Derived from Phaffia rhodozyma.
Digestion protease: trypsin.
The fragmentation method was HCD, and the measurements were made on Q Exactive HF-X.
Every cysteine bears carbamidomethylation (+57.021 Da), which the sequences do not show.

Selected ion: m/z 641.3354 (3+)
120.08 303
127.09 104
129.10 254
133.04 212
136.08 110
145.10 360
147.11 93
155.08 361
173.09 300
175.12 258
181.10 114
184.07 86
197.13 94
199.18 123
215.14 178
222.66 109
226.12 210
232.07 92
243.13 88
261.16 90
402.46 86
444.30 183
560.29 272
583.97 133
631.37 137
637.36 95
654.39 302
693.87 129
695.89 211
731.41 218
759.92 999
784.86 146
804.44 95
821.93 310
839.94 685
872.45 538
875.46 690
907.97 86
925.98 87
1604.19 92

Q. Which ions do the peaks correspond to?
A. y1 at 175.12, y3 at 444.30, y3 2+ at 222.66, y9 2+ at 631.37, y10 2+ at 695.89, y11 2+ at 731.41, y12 2+ at 759.92, y13 2+ at 839.94, y13 3+ at 560.29, y14 2+ at 875.46, y14 3+ at 583.97, y15 2+ at 925.98, b2 at 173.09, b2-H2O at 155.08, b3-H2O at 226.12, a2 at 145.10, AC internal at 232.07, imm C(cam) at 133.04, imm Y at 136.08

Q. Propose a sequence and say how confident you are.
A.
* ATACGAEK[GG]YILADLRR (secure)